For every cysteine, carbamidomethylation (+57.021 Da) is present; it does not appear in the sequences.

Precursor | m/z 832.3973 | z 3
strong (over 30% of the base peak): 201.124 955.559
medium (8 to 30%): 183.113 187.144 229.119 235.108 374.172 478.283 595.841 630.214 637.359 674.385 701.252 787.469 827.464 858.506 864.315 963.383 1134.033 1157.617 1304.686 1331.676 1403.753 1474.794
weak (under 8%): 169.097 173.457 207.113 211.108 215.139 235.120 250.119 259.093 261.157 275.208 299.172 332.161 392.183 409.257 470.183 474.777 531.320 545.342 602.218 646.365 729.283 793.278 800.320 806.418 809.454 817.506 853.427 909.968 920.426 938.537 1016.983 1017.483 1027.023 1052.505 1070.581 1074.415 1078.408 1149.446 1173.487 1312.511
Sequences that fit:
#1 EVYACCTHAVFSDPAIERLEK: 99%
Elemental formula: C108H167N29O35S2
Calculated mass: 2494.1621 Da
Error: +3.2 ppm
Matched intensity: 59%
Bonds covered: 13 of 20
Source protein: Ribose-phosphate pyrophosphokinase (prs, Q8RHM2)
Protein positions: 246-266
Protein's organism: Fusobacterium nucleatum
Observed mass: 2494.170 Da
Residues whose order the peaks leave open: E1-V2, C5-H8, R18-K21
Ions assigned:
internal PA	169.097
a2	201.124
internal YA-CO	207.113
b2-H2O	211.108
b2	229.119
internal YA	235.108
b3-H2O	374.172
b3	392.183
internal CTHA	470.183
y8(2+)	478.283
y4	545.342
y5	674.385
y6	787.469
y7	858.506
y8-NH3	938.537
y8	955.559
y17(2+)	1016.983
y17(2+) isotope	1017.483
y18(2+)	1052.505
y9	1070.581
b9-H2O	1074.415
y19(2+)	1134.033
y10	1157.617
b10-H2O	1173.487
y11	1304.686
y12	1403.753
y13	1474.794

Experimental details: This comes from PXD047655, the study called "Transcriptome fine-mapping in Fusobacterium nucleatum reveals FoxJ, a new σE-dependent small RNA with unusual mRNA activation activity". The material is from Fusobacterium nucleatum subsp. nucleatum ATCC 23726. Sample conditions: strain: ATCC 23726; material: cells; genome: NZ_CP028109.1. The protein sample was treated with trypsin for digestion. The mass spectrometer used was Orbitrap Fusion, with HCD as the fragmentation method.